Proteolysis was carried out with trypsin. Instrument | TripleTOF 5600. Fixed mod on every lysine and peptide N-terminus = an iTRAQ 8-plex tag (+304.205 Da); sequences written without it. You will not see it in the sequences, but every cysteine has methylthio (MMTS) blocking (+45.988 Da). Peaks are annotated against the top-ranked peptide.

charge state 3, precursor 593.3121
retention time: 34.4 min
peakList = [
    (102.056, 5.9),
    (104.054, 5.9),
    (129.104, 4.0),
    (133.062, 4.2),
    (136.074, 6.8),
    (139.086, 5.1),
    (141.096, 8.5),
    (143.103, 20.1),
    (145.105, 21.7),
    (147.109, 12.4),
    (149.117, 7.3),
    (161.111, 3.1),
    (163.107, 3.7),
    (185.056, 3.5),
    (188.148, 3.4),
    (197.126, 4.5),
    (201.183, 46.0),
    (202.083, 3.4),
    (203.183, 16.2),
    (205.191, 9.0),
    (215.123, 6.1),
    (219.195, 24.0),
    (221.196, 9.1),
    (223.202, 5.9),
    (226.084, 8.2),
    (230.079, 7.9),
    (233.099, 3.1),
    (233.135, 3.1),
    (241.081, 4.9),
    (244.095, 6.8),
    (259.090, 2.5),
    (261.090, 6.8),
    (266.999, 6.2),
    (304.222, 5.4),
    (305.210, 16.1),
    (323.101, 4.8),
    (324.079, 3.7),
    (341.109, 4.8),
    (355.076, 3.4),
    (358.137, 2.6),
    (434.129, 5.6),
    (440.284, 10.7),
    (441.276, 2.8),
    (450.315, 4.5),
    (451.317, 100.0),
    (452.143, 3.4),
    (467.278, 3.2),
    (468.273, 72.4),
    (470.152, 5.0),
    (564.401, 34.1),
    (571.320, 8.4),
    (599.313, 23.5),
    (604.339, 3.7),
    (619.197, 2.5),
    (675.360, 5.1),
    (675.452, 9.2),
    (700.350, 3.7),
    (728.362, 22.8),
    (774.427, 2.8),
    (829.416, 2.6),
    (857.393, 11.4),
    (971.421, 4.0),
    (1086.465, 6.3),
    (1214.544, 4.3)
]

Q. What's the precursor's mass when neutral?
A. 1776.914 Da, where the mass equals 3 times (m/z − 1.00728).

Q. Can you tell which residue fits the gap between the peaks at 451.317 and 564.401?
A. Spacing 113.084 -> leucine or isoleucine (L/I), residue mass 113.084.

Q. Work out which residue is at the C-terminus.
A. Residue: lysine (K).

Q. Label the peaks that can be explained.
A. 451.32 y1 | 564.40 y2 | 468.27 b1 | 599.31 b2 | 728.36 b3 | 857.39 b4 | 1086.47 b6 | 1214.54 b7 | 440.28 a1 | 571.32 a2 | 202.08 int ND-CO | 230.08 int ND | 241.08 int EE-H2O | 259.09 int EE | 261.09 int ME | 358.14 int NDQ | 104.05 imm. M | 136.07 imm. Y | 305.21 whole tag

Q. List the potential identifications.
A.
1. YMEENDQLK (prob. 99%)